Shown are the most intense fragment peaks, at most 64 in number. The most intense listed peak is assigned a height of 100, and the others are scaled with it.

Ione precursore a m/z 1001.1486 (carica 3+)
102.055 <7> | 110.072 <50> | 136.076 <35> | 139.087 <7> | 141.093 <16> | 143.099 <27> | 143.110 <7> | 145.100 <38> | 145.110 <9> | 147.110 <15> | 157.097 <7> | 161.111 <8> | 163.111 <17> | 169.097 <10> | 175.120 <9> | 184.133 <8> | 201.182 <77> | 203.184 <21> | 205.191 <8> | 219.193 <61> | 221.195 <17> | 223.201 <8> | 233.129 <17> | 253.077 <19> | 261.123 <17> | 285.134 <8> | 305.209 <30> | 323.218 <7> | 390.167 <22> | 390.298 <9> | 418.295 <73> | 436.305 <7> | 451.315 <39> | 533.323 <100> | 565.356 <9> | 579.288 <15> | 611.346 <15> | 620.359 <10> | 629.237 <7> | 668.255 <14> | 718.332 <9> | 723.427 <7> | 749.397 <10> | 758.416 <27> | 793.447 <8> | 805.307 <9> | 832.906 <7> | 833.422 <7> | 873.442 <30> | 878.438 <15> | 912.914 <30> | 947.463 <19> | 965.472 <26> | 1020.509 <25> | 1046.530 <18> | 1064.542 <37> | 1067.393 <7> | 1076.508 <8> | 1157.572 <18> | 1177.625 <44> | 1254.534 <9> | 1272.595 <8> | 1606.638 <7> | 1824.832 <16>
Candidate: [iTRAQ8plex]-LN[Deamidated]SEESVIPYEYDHFDFC[Carbamidomethyl]K[iTRAQ8plex], firm
Formula: C122[13C]14H197N29[15N]2O43S
Monoisotopic mass: 3000.4313 Da
Precursor error: -2.4 ppm
Cleavages seen: 16 of 18
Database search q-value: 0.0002
Organism: Penaeus vannamei
Neutral mass: 3000.424 Da
Annotated peaks: immonium E (102.055), immonium H (110.072), immonium Y (136.076), int(PY-CO) (233.129), int(PY) (261.123), int(HF) (285.134), int(PYE) (390.167), a1+ (390.298), b1+ (418.295), y1+ (451.315), b2+ (533.323), y6++ (579.288), y2+ (611.346), b3+ (620.359), int(PYEYD) (668.255), y8++ (718.332), b4+ (749.397), y3+ (758.416), y4+ (873.442), b5+ (878.438), y11++ (912.914), b6-H2O+ (947.463), b6+ (965.472), y5+ (1020.509), b7-H2O+ (1046.530), b7+ (1064.542), y6+ (1157.572), b8+ (1177.625), y7+ (1272.595), y11+ (1824.832)

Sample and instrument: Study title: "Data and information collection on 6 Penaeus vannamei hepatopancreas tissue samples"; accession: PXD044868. The biological source of the sample is Penaeus vannamei. Recorded for this sample: material: hepatopancreas; treatment: white spot syndrome virus infection; time: 12 h post infection. Digestion protease: trypsin. The instrument was Q Exactive HF.